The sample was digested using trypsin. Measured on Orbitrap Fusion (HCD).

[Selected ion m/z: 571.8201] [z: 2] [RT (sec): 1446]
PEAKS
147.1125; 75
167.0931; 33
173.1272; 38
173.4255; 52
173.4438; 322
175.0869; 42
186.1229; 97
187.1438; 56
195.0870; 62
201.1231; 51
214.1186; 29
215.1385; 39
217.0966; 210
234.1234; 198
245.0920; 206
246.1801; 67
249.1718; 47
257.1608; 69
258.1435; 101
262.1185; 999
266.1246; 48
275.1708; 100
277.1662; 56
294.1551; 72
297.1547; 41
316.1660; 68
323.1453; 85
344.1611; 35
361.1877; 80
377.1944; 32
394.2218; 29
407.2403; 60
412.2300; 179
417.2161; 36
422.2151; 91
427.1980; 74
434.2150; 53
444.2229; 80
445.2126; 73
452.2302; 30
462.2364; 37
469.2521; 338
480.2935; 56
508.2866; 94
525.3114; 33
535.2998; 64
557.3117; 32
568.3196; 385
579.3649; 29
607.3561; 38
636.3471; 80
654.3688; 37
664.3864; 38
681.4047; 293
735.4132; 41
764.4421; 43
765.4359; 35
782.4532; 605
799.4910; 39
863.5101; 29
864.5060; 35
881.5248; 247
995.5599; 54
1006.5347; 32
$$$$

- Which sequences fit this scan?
  FNVTIVGHQK
Match confidence: 99%

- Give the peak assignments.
  147.1125: y1, 275.1708: y2, 412.2300: y3, 469.2521: y4, 568.3196: y5, 681.4047: y6, 782.4532: y7, 881.5248: y8, 995.5599: y9, 262.1185: b2, 361.1877: b3, 462.2364: b4, 257.1608: y2-H2O, 258.1435: y2-NH3, 394.2218: y3-H2O, 452.2302: y4-NH3, 764.4421: y7-H2O, 863.5101: y8-H2O, 245.0920: b2-NH3, 344.1611: b3-NH3, 444.2229: b4-H2O, 445.2126: b4-NH3, 557.3117: b5-H2O, 234.1234: a2, 167.0931: int GH-CO, 173.1272: int VT-CO, 186.1229: int NV-CO, 187.1438: int TI-CO, 195.0870: int GH, 201.1231: int VT, 214.1186: int NV, 215.1385: int TI, 266.1246: int HQ, 294.1551: int VGH, 323.1453: int GHQ, 407.2403: int IVGH, 422.2151: int VGHQ